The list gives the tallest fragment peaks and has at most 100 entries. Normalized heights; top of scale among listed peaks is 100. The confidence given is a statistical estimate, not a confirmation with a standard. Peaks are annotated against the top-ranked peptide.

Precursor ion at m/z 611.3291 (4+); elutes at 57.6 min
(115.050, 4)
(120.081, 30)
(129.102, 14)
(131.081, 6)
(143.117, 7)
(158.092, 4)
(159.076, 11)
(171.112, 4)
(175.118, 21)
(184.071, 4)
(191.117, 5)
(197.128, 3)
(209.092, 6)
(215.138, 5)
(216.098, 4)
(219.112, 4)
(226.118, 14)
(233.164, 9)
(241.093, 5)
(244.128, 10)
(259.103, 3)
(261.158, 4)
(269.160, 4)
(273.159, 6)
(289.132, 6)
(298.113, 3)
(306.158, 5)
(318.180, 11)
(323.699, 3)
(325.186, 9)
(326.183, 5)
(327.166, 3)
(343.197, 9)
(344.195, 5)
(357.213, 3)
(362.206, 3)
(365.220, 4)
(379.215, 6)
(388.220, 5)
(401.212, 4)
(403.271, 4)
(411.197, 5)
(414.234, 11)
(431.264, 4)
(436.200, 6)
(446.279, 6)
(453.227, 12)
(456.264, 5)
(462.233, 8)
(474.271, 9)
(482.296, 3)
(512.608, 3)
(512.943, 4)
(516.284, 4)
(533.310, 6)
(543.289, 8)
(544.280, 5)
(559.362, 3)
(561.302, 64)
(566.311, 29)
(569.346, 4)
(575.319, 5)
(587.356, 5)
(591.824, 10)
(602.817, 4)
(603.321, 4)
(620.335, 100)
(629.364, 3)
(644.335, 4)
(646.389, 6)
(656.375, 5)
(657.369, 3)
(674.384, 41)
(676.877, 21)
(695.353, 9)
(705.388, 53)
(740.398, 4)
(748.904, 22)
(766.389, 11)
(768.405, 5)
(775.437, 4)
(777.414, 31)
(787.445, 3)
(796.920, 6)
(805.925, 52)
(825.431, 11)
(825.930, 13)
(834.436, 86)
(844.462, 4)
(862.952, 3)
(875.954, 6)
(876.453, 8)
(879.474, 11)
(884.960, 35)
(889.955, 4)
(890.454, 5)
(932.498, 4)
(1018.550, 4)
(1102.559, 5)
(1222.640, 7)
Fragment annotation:
* 175.118 = y1 +R
* 306.158 = y2 +M
* 453.227 = y3 +F
* 566.311 = y4 +I
* 695.353 = y5 +E
* 766.389 = y6 +A
* 879.474 = y7 +I
* 591.824 = y9 2+ +FR
* 620.335 = y10 2+ +G
* 676.877 = y11 2+ +I
* 705.388 = y12 2+ +G
* 748.904 = y13 2+ +S
* 777.414 = y14 2+ +G
* 805.925 = y15 2+ +G
* 834.436 = y16 2+ +G
* 884.960 = y17 2+ +T
* 244.128 = b2 +DK
* 343.197 = b3 +V
* 414.234 = b4 +A
* 561.302 = b5 +F
* 674.384 = b6 +I
* 775.437 = b7 +T
* 388.220 = b7 2+
* 158.092 = y1-NH3
* 289.132 = y2-NH3
* 436.200 = y3-NH3
* 1018.550 = y8-NH3
* 1222.640 = y10-NH3
* 768.405 = y14-H2O 2+
* 796.920 = y15-H2O 2+
* 825.431 = y16-H2O 2+
* 825.930 = y16-NH3 2+
* 875.954 = y17-H2O 2+
* 876.453 = y17-NH3 2+
* 932.498 = y18-H2O 2+
* 226.118 = b2-H2O
* 325.186 = b3-H2O
* 543.289 = b5-H2O
* 544.280 = b5-NH3
* 656.375 = b6-H2O
* 379.215 = b7-H2O 2+
* 533.310 = a5
* 646.389 = a6
* 115.050 = GG internal
* 131.081 = TG-CO internal
* 143.117 = VA-CO internal
* 159.076 = TG internal
* 171.112 = VA internal
* 191.117 = AF-CO internal
* 197.128 = IT-H2O internal
* 215.138 = IT internal
* 216.098 = TGG internal
* 219.112 = AF internal
* 233.164 = FI-CO internal
* 259.103 = GGGS internal
* 261.158 = FI internal
* 318.180 = VAF internal
* 344.195 = FIT-H2O internal
* 362.206 = FIT internal
* 431.264 = VAFI internal
* 120.081 = F immonium
Best candidate: DKVAFITGGGSGIGFRIAEIFMR
Chance of being right: 99%
Modifications: none | Theoretical neutral mass: 2441.2889 Da | Error: -0.7 ppm | Matched intensity: 84% | Bond coverage: 20 of 22 | Protein's organism: Homo sapiens | Observed mass: 2441.287 Da | Order not fixed by the main ion series: D1-K2, F15-R16

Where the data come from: Sampled organism(s): Homo sapiens. The proteins were cleaved with trypsin. Fragmentation | HCD.